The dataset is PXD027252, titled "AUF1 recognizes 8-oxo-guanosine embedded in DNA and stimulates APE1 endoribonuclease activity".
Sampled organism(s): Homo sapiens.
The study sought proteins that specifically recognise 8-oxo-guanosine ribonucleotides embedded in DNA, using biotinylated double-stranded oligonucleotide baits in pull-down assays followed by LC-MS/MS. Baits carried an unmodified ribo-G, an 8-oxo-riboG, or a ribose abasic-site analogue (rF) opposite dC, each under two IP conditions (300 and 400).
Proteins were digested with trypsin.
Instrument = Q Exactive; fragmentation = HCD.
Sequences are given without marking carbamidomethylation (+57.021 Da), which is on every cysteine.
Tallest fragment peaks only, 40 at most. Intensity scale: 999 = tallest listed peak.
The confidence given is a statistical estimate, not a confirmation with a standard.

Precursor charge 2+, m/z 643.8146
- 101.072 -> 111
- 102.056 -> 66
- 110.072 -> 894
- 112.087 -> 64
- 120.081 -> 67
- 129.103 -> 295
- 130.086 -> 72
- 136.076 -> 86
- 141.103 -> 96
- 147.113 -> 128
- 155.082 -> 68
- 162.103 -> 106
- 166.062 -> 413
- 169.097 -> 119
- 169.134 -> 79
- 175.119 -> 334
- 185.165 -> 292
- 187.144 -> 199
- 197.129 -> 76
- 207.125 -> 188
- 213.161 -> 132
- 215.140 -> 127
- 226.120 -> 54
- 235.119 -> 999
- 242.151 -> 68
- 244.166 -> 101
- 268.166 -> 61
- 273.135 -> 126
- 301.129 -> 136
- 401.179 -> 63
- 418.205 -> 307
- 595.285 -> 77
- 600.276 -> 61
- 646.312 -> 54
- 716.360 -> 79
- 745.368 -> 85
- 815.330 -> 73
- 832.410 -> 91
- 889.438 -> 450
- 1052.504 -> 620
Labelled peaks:
mz,ion
102.06,imm(E)
110.07,imm(H)
112.09,imm(R-NH3)
136.08,imm(Y)
175.12,y1
185.17,int VL-CO
207.13,a2
213.16,int VL
235.12,b2
273.14,int HY-CO
301.13,int HY
401.18,y3-NH3
418.21,y3
595.29,y10^2
646.31,y5
832.41,y7
889.44,y8
1052.50,y9
Top candidate: PHYGSVLDNER, 0.99
Modified residues: none
Monoisotopic mass: 1285.6051 Da
Error: +7.4 ppm
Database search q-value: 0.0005
Protein: Ras GTPase-activating-like protein IQGAP1 (IQGAP1, P46940)
Organism: Homo sapiens
Observed mass: 1285.615 Da